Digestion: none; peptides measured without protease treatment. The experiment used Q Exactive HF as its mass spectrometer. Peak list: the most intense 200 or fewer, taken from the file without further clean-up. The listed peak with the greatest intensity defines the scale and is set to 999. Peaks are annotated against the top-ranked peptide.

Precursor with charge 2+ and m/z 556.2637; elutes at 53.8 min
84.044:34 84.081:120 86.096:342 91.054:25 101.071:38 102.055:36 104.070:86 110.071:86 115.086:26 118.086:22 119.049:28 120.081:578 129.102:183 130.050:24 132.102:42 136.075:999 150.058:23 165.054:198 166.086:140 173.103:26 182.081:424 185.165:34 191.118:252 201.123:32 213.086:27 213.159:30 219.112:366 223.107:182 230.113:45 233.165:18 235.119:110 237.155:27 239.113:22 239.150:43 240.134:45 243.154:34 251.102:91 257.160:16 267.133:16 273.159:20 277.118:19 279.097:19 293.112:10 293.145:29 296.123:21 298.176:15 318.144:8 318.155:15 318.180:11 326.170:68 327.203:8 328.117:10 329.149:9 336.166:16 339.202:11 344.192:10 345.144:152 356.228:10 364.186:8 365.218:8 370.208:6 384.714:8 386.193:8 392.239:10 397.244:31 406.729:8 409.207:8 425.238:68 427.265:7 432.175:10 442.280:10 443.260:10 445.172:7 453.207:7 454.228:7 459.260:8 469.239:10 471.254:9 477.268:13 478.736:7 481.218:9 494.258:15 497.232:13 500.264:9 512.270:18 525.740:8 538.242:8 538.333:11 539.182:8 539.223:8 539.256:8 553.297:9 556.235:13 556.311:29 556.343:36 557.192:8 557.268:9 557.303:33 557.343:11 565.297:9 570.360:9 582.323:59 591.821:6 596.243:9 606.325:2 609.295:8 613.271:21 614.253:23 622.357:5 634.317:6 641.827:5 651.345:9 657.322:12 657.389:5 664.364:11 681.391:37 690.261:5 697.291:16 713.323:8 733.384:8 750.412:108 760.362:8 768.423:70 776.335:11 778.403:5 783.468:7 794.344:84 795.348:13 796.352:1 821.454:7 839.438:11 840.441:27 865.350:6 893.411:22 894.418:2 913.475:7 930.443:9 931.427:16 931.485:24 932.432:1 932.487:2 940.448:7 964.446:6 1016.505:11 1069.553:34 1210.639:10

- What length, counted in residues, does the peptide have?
  Length: 9 residues.

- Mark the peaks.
  110.071: imm(H)
120.081: imm(F)
136.075: imm(Y)
182.081: y1
191.118: a2
219.112: b2
235.119: internal-PH
239.113: internal-HT
279.097: y2-NH3
296.123: y2
318.155: internal-PHT-H2O
318.180: b3
336.166: internal-PHT
613.271: internal-PHTYN
697.291: y5
776.335: y6-H2O
794.344: y6
795.348: y6 13C
796.352: y6 13C2
893.411: y7
894.418: y7 13C
930.443: b8
964.446: y8

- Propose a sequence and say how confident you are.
  1. FAVPHTYNY | 99%